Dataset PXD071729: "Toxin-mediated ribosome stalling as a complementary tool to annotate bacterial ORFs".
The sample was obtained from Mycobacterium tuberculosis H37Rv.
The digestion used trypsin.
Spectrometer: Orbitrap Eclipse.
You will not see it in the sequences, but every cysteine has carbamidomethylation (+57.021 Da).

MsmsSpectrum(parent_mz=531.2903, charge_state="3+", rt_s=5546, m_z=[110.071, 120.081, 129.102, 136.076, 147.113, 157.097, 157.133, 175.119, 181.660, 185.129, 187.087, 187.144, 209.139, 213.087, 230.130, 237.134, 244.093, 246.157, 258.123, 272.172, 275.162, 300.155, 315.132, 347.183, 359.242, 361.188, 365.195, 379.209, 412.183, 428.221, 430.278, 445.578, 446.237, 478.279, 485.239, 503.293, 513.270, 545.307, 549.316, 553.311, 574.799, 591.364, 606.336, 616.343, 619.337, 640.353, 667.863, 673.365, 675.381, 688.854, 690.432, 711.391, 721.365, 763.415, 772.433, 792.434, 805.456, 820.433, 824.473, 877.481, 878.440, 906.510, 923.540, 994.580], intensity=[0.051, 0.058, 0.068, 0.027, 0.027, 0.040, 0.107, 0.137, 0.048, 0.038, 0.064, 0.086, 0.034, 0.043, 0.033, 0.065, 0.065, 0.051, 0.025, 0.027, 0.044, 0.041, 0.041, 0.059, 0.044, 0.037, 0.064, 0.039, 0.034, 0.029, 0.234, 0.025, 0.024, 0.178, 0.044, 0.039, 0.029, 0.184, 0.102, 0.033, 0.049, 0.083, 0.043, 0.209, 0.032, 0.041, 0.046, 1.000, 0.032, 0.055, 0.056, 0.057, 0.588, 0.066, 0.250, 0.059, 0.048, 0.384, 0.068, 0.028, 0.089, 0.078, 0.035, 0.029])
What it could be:
1. HVQLAGDVVGADALAR - secure
Theoretical neutral mass: 1590.8478 Da; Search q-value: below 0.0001; Protein match: Phosphoglycerate kinase (pgk, P9WID1); Order taken from the database: H1-V2
Peaks accounted for: 110.07: imm. H, 129.10: VG-CO internal, 157.10: VG internal, 157.13: LA-CO internal, 175.12: y1, 185.13: LA internal, 209.14: a2, 237.13: b2, 244.09: AGD internal, 246.16: y2, 275.16: b5^2, 300.16: DAL internal, 315.13: GADA internal, 347.18: b3-H2O, 359.24: y3, 361.19: b7^2, 365.20: b3, 430.28: y4, 478.28: b4, 513.27: y11-H2O^2, 545.31: y5, 549.32: b5, 606.34: b6, 616.34: y6, 673.37: y7, 721.37: b7, 772.43: y8, 792.43: a8, 820.43: b8